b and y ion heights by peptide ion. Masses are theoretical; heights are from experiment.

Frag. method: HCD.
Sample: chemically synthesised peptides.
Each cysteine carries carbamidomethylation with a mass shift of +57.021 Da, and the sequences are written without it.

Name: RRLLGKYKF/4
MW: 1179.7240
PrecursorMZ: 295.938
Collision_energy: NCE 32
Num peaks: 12
157.11 942 b(2)++
166.09 424 y(1)+
213.65 386 b(3)++
270.19 308 b(4)++
293.17 130 y(4)++
294.18 639 y(2)+
298.70 945 b(5)++
362.75 999 b(6)++
426.29 188 b(3)+
444.28 270 b(7)++
539.38 212 b(4)+
596.40 188 b(5)+

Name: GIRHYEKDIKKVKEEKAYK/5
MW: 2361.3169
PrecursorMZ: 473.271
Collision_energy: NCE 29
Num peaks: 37
147.11 220 y(1)+
171.11 29 b(2)+
232.64 56 b(4)++
255.16 21 y(4)++
310.18 42 y(2)+
314.17 30 b(5)++
319.68 66 y(5)++
327.21 50 b(3)+
374.89 37 y(9)+++
378.69 54 b(6)++
381.21 82 y(3)+
384.20 21 y(6)++
414.23 114 b(10)+++
417.59 50 y(10)+++
442.74 120 b(7)++
448.25 149 y(7)++
455.28 968 y(11)+++
456.93 86 b(11)+++
464.27 306 b(4)+
497.78 88 y(8)++
500.25 999 b(8)++
509.31 39 y(4)+
532.65 35 b(13)+++
536.32 41 y(13)+++
556.80 55 b(9)++
561.83 264 y(9)++
575.67 107 b(14)+++
620.84 44 b(10)++
625.88 97 y(10)++
627.34 34 b(5)+
633.69 44 y(15)+++
661.38 30 b(16)+++
685.06 24 b(17)+++
756.38 61 b(6)+
767.39 22 y(6)+
895.49 22 y(7)+
999.50 33 b(8)+

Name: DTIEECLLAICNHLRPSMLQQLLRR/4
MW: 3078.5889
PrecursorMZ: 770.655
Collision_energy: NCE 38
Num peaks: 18
175.12 948 y(1)+
217.08 548 b(2)+
330.17 250 b(3)+
353.21 132 y(8)+++
459.21 168 b(4)+
641.35 180 y(15)+++
679.04 367 y(16)+++
702.72 999 y(17)+++
740.42 840 y(18)+++
755.95 158 y(12)++
778.11 333 y(19)+++
831.46 225 y(20)+++
874.47 324 y(21)+++
917.48 181 y(22)+++
961.52 394 y(15)++
1018.06 257 y(16)++
1053.58 263 y(17)++
1110.12 243 y(18)++

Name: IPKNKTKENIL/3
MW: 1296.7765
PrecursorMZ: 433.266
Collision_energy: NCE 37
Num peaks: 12
132.10 999 y(1)+
211.14 120 b(2)+
245.19 127 y(2)+
527.31 900 b(9)++
544.33 142 y(9)++
592.85 195 y(10)++
616.37 105 y(5)+
717.41 121 y(6)+
845.51 121 y(7)+
959.55 231 y(8)+
1053.61 142 b(9)+
1087.65 80 y(9)+

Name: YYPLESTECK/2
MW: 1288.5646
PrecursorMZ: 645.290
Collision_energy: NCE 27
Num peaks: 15
147.11 9 y(1)+
307.14 53 y(2)+
327.13 112 b(2)+
424.19 8 b(3)+
433.70 4 y(7)++
436.19 11 y(3)+
482.23 999 y(8)++
537.23 19 y(4)+
563.76 46 y(9)++
624.27 79 y(5)+
666.31 3 b(5)+
753.31 163 y(6)+
866.39 80 y(7)+
963.45 529 y(8)+
1126.51 6 y(9)+

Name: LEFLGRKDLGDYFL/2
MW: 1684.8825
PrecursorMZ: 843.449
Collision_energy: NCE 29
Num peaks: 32
132.10 34 y(1)+
243.13 999 b(2)+
279.17 495 y(2)+
390.20 570 b(3)+
442.23 89 y(3)+
480.27 26 b(8)++
503.29 55 b(4)+
536.81 31 b(9)++
560.31 18 b(5)+
565.32 58 b(10)++
592.31 17 y(10)++
622.84 824 b(11)++
648.85 77 y(11)++
704.37 479 b(12)++
716.41 96 b(6)+
722.39 418 y(12)++
727.37 50 y(6)+
777.90 574 b(13)++
786.91 365 y(13)++
844.50 128 b(7)+
959.53 243 b(8)+
970.49 27 y(8)+
1072.61 178 b(9)+
1126.59 22 y(9)+
1129.64 85 b(10)+
1183.61 224 y(10)+
1244.66 427 b(11)+
1296.69 87 y(11)+
1407.73 183 b(12)+
1443.76 138 y(12)+
1554.80 25 b(13)+
1572.81 20 y(13)+

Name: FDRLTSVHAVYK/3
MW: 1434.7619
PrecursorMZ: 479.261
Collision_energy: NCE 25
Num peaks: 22
147.11 364 y(1)+
263.10 27 b(2)+
309.17 675 y(5)++
310.18 200 y(2)+
358.71 99 y(6)++
360.69 24 b(6)++
402.22 52 y(7)++
409.24 93 y(3)+
478.75 819 b(8)++
480.28 537 y(4)+
514.27 999 b(9)++
532.29 28 b(4)+
563.80 846 b(10)++
587.34 55 y(10)++
617.34 451 y(5)+
633.34 40 b(5)+
644.85 143 y(11)++
645.34 345 b(11)++
716.41 39 y(6)+
720.37 312 b(6)+
803.44 46 y(7)+
819.44 654 b(7)+

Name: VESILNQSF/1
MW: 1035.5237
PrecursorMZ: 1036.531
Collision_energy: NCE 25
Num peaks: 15
166.09 44 y(1)+
229.12 116 b(2)+
253.12 18 y(2)+
316.15 287 b(3)+
381.18 328 y(3)+
429.23 527 b(4)+
495.22 778 y(4)+
542.32 465 b(5)+
608.30 729 y(5)+
656.36 572 b(6)+
721.39 218 y(6)+
784.42 999 b(7)+
808.42 246 y(7)+
871.45 467 b(8)+
937.46 25 y(8)+

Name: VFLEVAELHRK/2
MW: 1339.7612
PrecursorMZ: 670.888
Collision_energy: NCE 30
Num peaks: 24
147.11 70 y(1)+
247.14 996 b(2)+
303.21 156 y(2)+
360.23 310 b(3)+
377.22 30 y(6)++
426.76 130 y(7)++
440.27 257 y(3)+
489.27 382 b(4)+
491.28 213 y(8)++
547.82 826 y(9)++
553.36 252 y(4)+
588.34 79 b(5)+
597.84 109 b(10)++
621.35 621 y(10)++
659.38 23 b(6)+
682.40 337 y(5)+
753.44 999 y(6)+
788.42 58 b(7)+
852.51 776 y(7)+
981.55 835 y(8)+
1038.56 27 b(9)+
1094.63 758 y(9)+
1194.66 21 b(10)+
1241.70 68 y(10)+

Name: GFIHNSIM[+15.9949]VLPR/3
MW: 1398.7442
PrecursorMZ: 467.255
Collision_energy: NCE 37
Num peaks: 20
136.59 7 y(2)++
175.12 448 y(1)+
193.13 8 y(3)++
205.10 135 b(2)+
272.17 840 y(2)+
316.18 11 y(5)++
318.18 23 b(3)+
328.66 21 b(6)++
385.26 543 y(3)+
455.24 166 b(4)+
484.32 999 y(4)+
541.79 38 y(9)++
569.28 175 b(5)+
631.36 423 y(5)+
656.32 442 b(6)+
744.44 7 y(6)+
769.40 103 b(7)+
831.48 11 y(7)+
916.43 52 b(8)+
945.52 29 y(8)+

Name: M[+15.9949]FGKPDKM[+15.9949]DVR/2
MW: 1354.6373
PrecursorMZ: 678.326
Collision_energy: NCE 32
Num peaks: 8
175.12 77 y(1)+
274.19 999 y(2)+
295.11 359 b(2)+
352.13 93 b(3)+
480.23 68 b(4)+
664.34 145 y(5)+
876.42 595 y(7)+
1082.46 144 b(9)+

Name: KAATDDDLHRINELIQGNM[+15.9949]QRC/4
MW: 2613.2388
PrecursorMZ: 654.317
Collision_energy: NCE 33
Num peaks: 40
168.08 9 y(2)++
179.05 338 y(1)+
200.14 36 b(2)+
244.13 7 b(5)++
271.18 26 b(3)+
305.63 30 y(4)++
335.15 114 y(2)+
359.16 9 b(7)++
362.65 19 y(5)++
372.22 15 b(4)+
391.16 14 y(6)++
450.90 36 b(12)+++
455.19 56 y(7)++
463.21 156 y(3)+
484.23 15 b(9)++
487.25 52 b(5)+
493.91 464 b(13)+++
511.73 11 y(8)++
531.61 128 b(14)+++
562.28 60 b(10)++
602.28 53 b(6)+
610.24 98 y(4)+
611.99 9 b(16)+++
618.82 38 b(11)++
675.84 116 b(12)++
717.30 516 b(7)+
724.29 91 y(5)+
740.36 999 b(13)++
781.31 496 y(6)+
796.90 874 b(14)++
824.41 12 y(13)++
830.39 35 b(8)+
853.45 206 b(15)++
892.94 12 y(14)++
909.37 309 y(7)+
917.48 30 b(16)++
945.99 16 b(17)++
967.45 20 b(9)+
1022.45 43 y(8)+
1123.55 16 b(10)+